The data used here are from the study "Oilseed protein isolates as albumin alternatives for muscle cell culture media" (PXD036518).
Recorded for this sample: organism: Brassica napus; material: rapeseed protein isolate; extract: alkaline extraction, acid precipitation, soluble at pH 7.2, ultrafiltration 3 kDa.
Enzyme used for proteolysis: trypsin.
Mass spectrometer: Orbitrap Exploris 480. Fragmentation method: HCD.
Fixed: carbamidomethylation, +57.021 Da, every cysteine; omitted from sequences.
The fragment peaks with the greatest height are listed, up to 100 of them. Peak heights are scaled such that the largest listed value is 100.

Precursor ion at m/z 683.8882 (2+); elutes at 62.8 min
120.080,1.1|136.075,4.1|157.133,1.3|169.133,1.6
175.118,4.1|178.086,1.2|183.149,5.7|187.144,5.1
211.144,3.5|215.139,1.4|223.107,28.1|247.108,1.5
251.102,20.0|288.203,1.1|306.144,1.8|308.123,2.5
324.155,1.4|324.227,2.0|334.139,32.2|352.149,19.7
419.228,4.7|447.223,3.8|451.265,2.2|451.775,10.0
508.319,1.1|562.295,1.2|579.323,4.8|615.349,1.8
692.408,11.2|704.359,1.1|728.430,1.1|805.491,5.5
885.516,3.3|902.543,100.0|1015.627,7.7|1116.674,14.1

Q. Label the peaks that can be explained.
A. 175.118 y1 +R | 288.203 y2 +I | 451.265 y3 +Y | 579.323 y4 +Q | 692.408 y5 +L | 805.491 y6 +I | 902.543 y7 +P | 451.775 y7(2+) | 1015.627 y8 +L | 508.319 y8(2+) | 1116.674 y9 +T | 251.102 b2 +SY | 352.149 b3 +T | 885.516 y7-17 | 334.139 b3-18 | 447.223 b4-18 | 223.107 a2 | 324.155 a3 | 183.149 internal LP-28 | 187.144 internal TL-28 | 211.144 internal LP | 215.139 internal TL | 324.227 internal LPI | 615.349 internal PILQY | 728.430 internal PILQYI | 136.075 imm(Y)

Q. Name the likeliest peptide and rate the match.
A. SYTLPILQYIR
Conf.: 99%
Alternative assignments: nothing close